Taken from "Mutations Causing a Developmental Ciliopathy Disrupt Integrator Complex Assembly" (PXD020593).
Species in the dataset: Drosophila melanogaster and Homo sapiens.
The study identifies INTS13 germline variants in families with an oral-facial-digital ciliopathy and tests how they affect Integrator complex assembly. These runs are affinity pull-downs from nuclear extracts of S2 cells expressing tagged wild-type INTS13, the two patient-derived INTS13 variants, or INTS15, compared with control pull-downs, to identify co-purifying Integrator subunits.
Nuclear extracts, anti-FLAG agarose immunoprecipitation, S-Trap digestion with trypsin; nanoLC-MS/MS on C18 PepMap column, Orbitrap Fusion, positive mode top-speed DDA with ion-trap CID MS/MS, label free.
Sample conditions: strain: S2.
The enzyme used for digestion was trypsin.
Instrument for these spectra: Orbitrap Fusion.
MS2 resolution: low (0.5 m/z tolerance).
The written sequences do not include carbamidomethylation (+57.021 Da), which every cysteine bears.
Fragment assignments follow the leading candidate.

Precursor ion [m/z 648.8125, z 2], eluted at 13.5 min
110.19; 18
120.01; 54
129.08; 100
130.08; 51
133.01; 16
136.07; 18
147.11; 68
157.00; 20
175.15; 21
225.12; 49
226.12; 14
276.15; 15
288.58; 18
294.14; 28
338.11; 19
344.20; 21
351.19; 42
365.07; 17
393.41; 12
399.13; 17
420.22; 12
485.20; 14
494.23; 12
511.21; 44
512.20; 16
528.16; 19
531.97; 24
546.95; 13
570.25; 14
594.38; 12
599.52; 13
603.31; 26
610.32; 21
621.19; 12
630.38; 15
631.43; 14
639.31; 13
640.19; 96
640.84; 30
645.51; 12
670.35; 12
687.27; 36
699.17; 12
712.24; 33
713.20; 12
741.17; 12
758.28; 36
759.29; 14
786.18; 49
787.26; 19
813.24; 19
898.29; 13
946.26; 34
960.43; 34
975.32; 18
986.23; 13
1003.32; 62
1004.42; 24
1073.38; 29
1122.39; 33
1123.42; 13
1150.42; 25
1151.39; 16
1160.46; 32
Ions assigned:
- 129.08: a1
- 640.19: parent-H2O++
- 147.11: y1
- 1003.32: b8
- 120.01: immonium F
- 511.21: y4
- 351.19: y3
- 687.27: b5
- 946.26: b7
- 294.14: y2
- 1150.42: b9
- 1004.42: b8 isotope
- 610.32: y5
- 399.13: b3
- 1151.39: b9 isotope
- 512.20: y4 isotope
- 276.15: y2-H2O
- 898.29: y7
- 670.35: b5-NH3
Interpretation: RLECQVCGFK (prob. 0.99)
Calculated mass: 1295.6115 Da | Precursor error: -0.8 ppm | Share of listed intensity explained: 44% | Cleavages seen: 6 of 9 | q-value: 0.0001 | From protein: Zinc finger protein ZIPIC (ZIPIC, Q9VAB8) | Protein positions: 368-377 | Taxon: Drosophila melanogaster | Observed mass: 1295.610 Da